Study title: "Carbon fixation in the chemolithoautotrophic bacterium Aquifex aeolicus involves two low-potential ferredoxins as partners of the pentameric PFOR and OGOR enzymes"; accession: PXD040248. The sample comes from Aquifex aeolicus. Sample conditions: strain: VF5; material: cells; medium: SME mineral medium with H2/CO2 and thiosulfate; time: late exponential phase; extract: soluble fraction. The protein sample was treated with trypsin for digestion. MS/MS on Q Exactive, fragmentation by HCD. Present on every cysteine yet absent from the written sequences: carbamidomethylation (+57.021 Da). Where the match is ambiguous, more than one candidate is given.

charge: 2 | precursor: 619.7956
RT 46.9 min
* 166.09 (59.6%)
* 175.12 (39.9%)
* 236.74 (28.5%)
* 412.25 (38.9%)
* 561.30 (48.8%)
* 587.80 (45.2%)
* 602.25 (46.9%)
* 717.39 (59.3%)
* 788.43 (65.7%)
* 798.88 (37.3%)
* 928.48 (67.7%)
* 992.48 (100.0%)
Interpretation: VM[+15.9949]GM[+15.9949]AGVLDSAR
Probability: 90%
Molecular formula: C49H87N15O18S2; Mass error: -2.3 ppm; Share of listed intensity explained: 67%; Bond coverage: 5 of 11; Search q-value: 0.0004; Protein match: Malate dehydrogenase 1 (mdh1, O67655); Position in protein: 155-166; Taxon: Aquifex aeolicus; Observed mass: 1237.577 Da; Order taken from the database: V1-M2, G3-M4, G6-V7, L8-A11
Fragment annotation: y1 at 175.12; y5 at 561.30; y7 at 717.39; y8 at 788.43; y10 at 992.48; y10-CH4SO at 928.48; precursor-CH4SO++ at 587.80